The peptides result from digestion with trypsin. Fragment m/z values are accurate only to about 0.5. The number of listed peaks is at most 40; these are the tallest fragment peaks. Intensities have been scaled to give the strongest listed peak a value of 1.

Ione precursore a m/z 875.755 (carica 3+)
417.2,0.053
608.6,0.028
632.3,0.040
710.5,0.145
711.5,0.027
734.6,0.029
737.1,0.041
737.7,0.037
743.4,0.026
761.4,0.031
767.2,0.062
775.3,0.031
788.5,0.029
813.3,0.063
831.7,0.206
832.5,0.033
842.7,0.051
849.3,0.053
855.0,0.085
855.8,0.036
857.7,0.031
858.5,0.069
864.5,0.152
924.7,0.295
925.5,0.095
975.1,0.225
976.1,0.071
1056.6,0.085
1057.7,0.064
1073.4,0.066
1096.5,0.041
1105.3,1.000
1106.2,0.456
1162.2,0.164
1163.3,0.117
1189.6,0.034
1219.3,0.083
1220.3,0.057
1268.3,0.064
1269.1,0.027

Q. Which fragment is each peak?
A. y7 at 788.5 | y11^2 at 608.6 | y13^2 +GM[Oxidation] at 710.5 | y14^2 +I at 767.2 | y15^2 +E at 831.7 | y16^2 +W at 924.7 | y17^2 +T at 975.1 | y18^2 +Y at 1056.6 | y19^2 +P at 1105.3 | y20^2 +N at 1162.2 | y21^2 +N at 1219.3 | b4 at 417.2 | b11^2 at 632.3 | b10-NH3 at 1189.6

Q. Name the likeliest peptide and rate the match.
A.
  TSNNPYTWEIGM[Oxidation]GELKDIANVEK | firm, 99%

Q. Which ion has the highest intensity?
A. The identity of the m/z 1105.3 peak is y19^2: the last 19 residues (PYTWEIGMGELKDIANVEK), charge 2+.

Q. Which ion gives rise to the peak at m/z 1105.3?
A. m/z 1105.3 corresponds to y19^2, i.e. the last 19 residues (PYTWEIGMGELKDIANVEK), charge 2+.

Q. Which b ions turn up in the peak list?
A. b4 and b11.

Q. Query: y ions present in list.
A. y7, y11, y13, y14, y15, y16, y17, y18, y19, y20 and y21.